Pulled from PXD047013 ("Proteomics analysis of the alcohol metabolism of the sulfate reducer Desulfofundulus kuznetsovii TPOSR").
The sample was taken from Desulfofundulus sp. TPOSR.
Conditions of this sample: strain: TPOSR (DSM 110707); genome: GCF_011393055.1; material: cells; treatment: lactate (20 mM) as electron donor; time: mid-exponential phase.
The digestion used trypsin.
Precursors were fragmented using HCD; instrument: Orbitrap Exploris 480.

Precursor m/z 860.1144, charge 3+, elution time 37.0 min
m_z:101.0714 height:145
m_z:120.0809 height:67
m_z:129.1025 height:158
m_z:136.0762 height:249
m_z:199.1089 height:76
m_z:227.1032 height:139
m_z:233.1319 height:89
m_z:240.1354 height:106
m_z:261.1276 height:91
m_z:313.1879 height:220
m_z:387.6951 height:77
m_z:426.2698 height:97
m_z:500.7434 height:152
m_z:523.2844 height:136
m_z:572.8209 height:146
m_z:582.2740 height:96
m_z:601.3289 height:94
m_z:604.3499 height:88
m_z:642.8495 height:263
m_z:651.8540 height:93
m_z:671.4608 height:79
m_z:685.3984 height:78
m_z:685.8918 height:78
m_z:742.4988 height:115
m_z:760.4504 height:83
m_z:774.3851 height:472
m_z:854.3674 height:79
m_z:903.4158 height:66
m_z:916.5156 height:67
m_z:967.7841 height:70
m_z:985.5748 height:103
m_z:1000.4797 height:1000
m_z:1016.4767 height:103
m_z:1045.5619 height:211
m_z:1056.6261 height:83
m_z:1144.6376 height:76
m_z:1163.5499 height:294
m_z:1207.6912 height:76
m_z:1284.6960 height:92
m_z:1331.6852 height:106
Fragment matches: 101.0714 is imm(Q), 129.1025 is y1-H2O, 136.0762 is imm(Y), 199.1089 is int PE-CO, 227.1032 is int PE, 233.1319 is a2, 261.1276 is b2, 387.6951 is y7 2+, 500.7434 is y9 2+, 523.2844 is b9 2+, 572.8209 is b10 2+, 582.2740 is y10 2+, 601.3289 is b11 2+, 642.8495 is b12-H2O 2+, 651.8540 is b12 2+, 774.3851 is y7, 903.4158 is y8, 916.5156 is b8, 1000.4797 is y9, 1045.5619 is b9, 1144.6376 is b10, 1163.5499 is y10, 1284.6960 is b12-H2O
Call: M[Oxidation]LLEKTIAEVGTLYPEPMAEAQK
Assignment confidence: 90%
Precursor mass error: +5.6 ppm
Bonds covered: 10 of 22
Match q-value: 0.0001
Observed mass: 2577.321 Da